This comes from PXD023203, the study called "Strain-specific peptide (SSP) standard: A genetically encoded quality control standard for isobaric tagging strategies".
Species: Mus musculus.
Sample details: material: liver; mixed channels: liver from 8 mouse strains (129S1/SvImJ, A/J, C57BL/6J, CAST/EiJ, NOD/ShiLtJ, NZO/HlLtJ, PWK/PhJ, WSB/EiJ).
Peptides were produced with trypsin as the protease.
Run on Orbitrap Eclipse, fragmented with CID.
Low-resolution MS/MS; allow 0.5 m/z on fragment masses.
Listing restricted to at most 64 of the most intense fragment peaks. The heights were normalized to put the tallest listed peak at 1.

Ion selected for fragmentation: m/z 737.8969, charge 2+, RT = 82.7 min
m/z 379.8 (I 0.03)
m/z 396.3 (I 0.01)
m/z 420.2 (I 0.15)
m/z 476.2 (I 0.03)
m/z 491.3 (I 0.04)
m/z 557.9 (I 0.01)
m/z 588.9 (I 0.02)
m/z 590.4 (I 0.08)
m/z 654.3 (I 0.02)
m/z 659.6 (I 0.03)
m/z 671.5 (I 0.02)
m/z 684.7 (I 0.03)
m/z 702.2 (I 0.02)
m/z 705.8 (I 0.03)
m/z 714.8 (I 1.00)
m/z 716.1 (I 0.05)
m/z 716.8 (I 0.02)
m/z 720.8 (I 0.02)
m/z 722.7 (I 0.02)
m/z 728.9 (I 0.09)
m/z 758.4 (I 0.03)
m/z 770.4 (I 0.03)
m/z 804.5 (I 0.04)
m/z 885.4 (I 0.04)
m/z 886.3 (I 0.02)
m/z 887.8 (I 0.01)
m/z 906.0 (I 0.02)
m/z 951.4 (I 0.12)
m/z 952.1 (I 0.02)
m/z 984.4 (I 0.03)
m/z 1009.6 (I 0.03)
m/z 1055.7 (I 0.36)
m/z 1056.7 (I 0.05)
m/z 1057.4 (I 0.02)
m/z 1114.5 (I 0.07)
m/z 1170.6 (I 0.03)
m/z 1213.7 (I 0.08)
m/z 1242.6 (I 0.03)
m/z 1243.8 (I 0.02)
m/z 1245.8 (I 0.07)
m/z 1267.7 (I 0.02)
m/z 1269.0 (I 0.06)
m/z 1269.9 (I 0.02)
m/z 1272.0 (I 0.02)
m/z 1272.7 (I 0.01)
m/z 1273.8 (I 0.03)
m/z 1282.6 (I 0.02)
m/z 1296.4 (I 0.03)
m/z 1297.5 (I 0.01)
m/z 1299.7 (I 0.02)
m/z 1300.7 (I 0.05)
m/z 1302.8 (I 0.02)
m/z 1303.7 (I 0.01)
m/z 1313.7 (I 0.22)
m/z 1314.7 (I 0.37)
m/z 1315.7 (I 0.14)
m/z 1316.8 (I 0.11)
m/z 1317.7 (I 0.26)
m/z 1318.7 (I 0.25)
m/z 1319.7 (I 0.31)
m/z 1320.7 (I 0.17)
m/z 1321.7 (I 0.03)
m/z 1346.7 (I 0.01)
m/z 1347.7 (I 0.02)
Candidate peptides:
- [TMTpro]-DAVS[Formyl]VFYVSR | 90%
Theoretical neutral mass: 1473.7788 Da | Precursor mass error: +0.3 ppm | Bond coverage: 9 of 9 | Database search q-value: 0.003 | Source protein: Long-chain fatty acid transport protein 2 (Slc27a2, O35488) | Protein positions: 175-184 | Organism: Mus musculus | Order taken from the database: none
Peak assignments:
m/z 379.8 (I 0.03) = ?
m/z 396.3 (I 0.01) = ?
m/z 420.2 (I 0.15) = b1
m/z 476.2 (I 0.03) = ?
m/z 491.3 (I 0.04) = b2
m/z 557.9 (I 0.01) = ?
m/z 588.9 (I 0.02) = ?
m/z 590.4 (I 0.08) = b3
m/z 654.3 (I 0.02) = ?
m/z 659.6 (I 0.03) = ?
m/z 671.5 (I 0.02) = ?
m/z 684.7 (I 0.03) = ?
m/z 702.2 (I 0.02) = ?
m/z 705.8 (I 0.03) = ?
m/z 714.8 (I 1.00) = ?
m/z 716.1 (I 0.05) = ?
m/z 716.8 (I 0.02) = ?
m/z 720.8 (I 0.02) = ?
m/z 722.7 (I 0.02) = ?
m/z 728.9 (I 0.09) = precursor-18^2
m/z 758.4 (I 0.03) = ?
m/z 770.4 (I 0.03) = y6
m/z 804.5 (I 0.04) = b5
m/z 885.4 (I 0.04) = y7
m/z 886.3 (I 0.02) = y7 isotope
m/z 887.8 (I 0.01) = ?
m/z 906.0 (I 0.02) = ?
m/z 951.4 (I 0.12) = b6
m/z 952.1 (I 0.02) = ?
m/z 984.4 (I 0.03) = y8
m/z 1009.6 (I 0.03) = ?
m/z 1055.7 (I 0.36) = y9
m/z 1056.7 (I 0.05) = y9 isotope
m/z 1057.4 (I 0.02) = ?
m/z 1114.5 (I 0.07) = b7
m/z 1170.6 (I 0.03) = ?
m/z 1213.7 (I 0.08) = b8
m/z 1242.6 (I 0.03) = ?
m/z 1243.8 (I 0.02) = ?
m/z 1245.8 (I 0.07) = ?
m/z 1267.7 (I 0.02) = ?
m/z 1269.0 (I 0.06) = ?
m/z 1269.9 (I 0.02) = ?
m/z 1272.0 (I 0.02) = ?
m/z 1272.7 (I 0.01) = ?
m/z 1273.8 (I 0.03) = ?
m/z 1282.6 (I 0.02) = ?
m/z 1296.4 (I 0.03) = ?
m/z 1297.5 (I 0.01) = ?
m/z 1299.7 (I 0.02) = ?
m/z 1300.7 (I 0.05) = b9
m/z 1302.8 (I 0.02) = ?
m/z 1303.7 (I 0.01) = ?
m/z 1313.7 (I 0.22) = ?
m/z 1314.7 (I 0.37) = ?
m/z 1315.7 (I 0.14) = ?
m/z 1316.8 (I 0.11) = ?
m/z 1317.7 (I 0.26) = ?
m/z 1318.7 (I 0.25) = ?
m/z 1319.7 (I 0.31) = ?
m/z 1320.7 (I 0.17) = ?
m/z 1321.7 (I 0.03) = ?
m/z 1346.7 (I 0.01) = ?
m/z 1347.7 (I 0.02) = ?